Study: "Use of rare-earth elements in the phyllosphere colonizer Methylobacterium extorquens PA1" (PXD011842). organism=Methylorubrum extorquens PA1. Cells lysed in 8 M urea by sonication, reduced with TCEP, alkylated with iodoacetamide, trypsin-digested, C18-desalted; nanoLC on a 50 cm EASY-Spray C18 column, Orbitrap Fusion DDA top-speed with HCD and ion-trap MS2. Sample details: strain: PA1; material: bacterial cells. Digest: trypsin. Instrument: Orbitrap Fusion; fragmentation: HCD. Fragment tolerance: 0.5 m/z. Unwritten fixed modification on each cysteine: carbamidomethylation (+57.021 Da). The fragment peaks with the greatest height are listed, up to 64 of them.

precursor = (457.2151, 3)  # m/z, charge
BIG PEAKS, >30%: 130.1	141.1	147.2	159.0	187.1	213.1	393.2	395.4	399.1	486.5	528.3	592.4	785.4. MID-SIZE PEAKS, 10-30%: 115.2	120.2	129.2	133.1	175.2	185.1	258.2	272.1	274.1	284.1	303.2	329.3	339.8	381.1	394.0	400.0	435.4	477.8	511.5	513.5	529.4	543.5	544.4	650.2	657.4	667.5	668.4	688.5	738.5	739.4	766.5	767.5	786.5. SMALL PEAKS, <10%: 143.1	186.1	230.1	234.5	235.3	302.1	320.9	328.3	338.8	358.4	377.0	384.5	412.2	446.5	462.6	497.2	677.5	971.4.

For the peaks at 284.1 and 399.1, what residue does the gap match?
That is a gap of 115.0, so it matches aspartate (D) (residue mass 115.0).

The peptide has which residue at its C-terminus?
K, that is, lysine.

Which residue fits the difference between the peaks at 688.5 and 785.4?
Here the gap is 96.9, a match for proline (P) with its residue mass of 97.1.

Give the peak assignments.
147.2 [y1+ +K], 303.2 [y2+ +R], 528.3 [y4+ +PQ], 688.5 [y5+ +C], 785.4 [y6+ +P], 393.2 [y6++], 971.4 [y7+ +W], 486.5 [y7++], 592.4 [y9++ +PD], 395.4 [y9+++], 650.2 [y10++ +D], 187.1 [b2+ +AD], 284.1 [b3+ +P], 399.1 [b4+ +D], 130.1 [y1-NH3+], 381.1 [b4-H2O+], 529.4 [y4+ 13C], 786.5 [y6+ 13C]

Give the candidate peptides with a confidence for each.
ADPDWPCPQRK
Certainty: secure, 99%

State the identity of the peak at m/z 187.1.
The peak at m/z 187.1 is assigned to b2+, which represents the first 2 residues (AD), charge 1+.

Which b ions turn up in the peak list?
b2, b3 and b4.

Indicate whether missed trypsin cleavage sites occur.
1, namely after R10.

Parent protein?
Uncharacterized protein (BK022_10095, A0A1S1P7Y0), residues 28 to 38 (other genes whose proteins hold it: 2).